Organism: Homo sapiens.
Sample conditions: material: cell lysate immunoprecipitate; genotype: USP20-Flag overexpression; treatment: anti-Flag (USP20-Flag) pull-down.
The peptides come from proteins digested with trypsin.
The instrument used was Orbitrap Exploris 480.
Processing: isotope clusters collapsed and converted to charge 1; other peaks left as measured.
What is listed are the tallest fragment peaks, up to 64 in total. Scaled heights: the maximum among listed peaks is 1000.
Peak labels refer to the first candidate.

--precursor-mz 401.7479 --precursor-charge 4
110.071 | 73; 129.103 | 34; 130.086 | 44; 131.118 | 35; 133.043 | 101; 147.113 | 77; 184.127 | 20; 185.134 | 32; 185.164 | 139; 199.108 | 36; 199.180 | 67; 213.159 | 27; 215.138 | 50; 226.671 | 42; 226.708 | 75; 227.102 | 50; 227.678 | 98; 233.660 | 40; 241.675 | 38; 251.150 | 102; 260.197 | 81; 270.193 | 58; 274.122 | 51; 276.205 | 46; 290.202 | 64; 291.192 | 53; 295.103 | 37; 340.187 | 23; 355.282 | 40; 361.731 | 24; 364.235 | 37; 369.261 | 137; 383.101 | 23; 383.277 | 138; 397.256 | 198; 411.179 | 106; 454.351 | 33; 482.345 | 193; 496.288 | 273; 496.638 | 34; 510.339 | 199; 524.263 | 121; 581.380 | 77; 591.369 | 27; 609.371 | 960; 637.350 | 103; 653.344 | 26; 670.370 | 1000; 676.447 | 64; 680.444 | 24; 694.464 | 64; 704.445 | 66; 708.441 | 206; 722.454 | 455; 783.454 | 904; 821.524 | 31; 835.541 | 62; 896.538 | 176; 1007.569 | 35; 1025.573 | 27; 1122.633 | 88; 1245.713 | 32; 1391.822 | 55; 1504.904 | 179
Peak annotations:
| m/z | ion |
|---|---|
| 147.11 | y1 +K |
| 260.20 | y2 +L |
| 397.26 | y3 +H |
| 510.34 | y4 +I |
| 670.37 | y5 +C[Carbamidomethyl] |
| 783.45 | y6 +L |
| 896.54 | y7 +I |
| 1025.57 | y8 +E |
| 1122.63 | y9 +P |
| 1391.82 | y11 +RL |
| 1504.90 | y12 +L |
| 213.16 | b2 +VL |
| 369.26 | b3 +R |
| 185.13 | b3(2+) |
| 482.35 | b4 +L |
| 241.68 | b4(2+) |
| 290.20 | b5(2+) +P |
| 708.44 | b6 +E |
| 821.52 | b7 +I |
| 129.10 | y1-H2O |
| 130.09 | y1-NH3 |
| 653.34 | y5-NH3 |
| 1007.57 | y8-H2O |
| 185.16 | a2 |
| 454.35 | a4 |
| 680.44 | a6 |
| 199.11 | internal PE-CO |
| 227.10 | internal PE |
| 251.15 | internal IH |
| 270.19 | internal LR |
| 274.12 | internal LC[Carbamidomethyl] |
| 340.19 | internal LPE |
| 364.24 | internal IHL |
| 383.28 | internal LRL |
| 411.18 | internal C[Carbamidomethyl]IH |
| 496.29 | internal RLPE |
| 524.26 | internal LC[Carbamidomethyl]IH |
| 110.07 | immonium H |
| 133.04 | immonium C(cam) |
Plausible peptides:
1) VLRLPEILC[Carbamidomethyl]IHLK (99%)
Chemical formula: C74H130N20O17S
Calculated mass: 1602.9644 Da
Protein: Ubiquitin carboxyl-terminal hydrolase 20 (USP20, Q9Y2K6)
Position in protein: 575-587
Species: Homo sapiens
Neutral mass: 1602.962 Da
Stretches of unproven order: none